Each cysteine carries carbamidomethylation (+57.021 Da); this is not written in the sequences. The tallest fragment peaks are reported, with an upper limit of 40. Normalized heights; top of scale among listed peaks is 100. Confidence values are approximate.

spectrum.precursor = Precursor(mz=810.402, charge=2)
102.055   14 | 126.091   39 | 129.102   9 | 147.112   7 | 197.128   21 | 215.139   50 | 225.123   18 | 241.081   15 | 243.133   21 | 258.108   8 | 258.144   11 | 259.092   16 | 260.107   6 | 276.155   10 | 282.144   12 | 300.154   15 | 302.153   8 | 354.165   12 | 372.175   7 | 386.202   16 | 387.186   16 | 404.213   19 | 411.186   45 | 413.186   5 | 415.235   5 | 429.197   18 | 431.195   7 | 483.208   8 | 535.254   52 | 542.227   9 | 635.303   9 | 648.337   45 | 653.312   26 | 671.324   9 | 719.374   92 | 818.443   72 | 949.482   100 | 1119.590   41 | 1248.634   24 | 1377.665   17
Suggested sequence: ELEEK[Acetyl]MVALMQEK (very strong)
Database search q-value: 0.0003
Fragment assignments: a1 at 102.06; K(ac)-NH3 immonium at 126.09; y1-H2O at 129.10; y1 at 147.11; a2 at 215.14; b2-H2O at 225.12; int EE-H2O at 241.08; b2 at 243.13; int QE at 258.11; y2-H2O at 258.14; int EE at 259.09; int MQ at 260.11; y2 at 276.16; int EK[Acetyl]-H2O at 282.14; int EK[Acetyl] at 300.15; int K[Acetyl]M at 302.15; b3-H2O at 354.17; b3 at 372.18; y3-H2O at 386.20; y3-NH3 at 387.19; y3 at 404.21; int EEK[Acetyl]-H2O at 411.19; int EK[Acetyl]M-H2O at 413.19; int MVAL at 415.24; int EEK[Acetyl] at 429.20; int EK[Acetyl]M at 431.20; b4-H2O at 483.21; y4 at 535.25; y5 at 648.34; b5-H2O at 653.31; b5 at 671.32; y6 at 719.37; y7 at 818.44; y8 at 949.48; y9 at 1119.59; y10 at 1248.63; y11 at 1377.67

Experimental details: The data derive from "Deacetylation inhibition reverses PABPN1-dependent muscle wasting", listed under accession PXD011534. Sample species: Mus musculus. Conditions of this sample: genotype: PABPN1 knockdown (shRNA); extract: acetyl-lysine peptide enrichment. The enzyme used for digestion was trypsin. The instrument in this experiment was Q Exactive.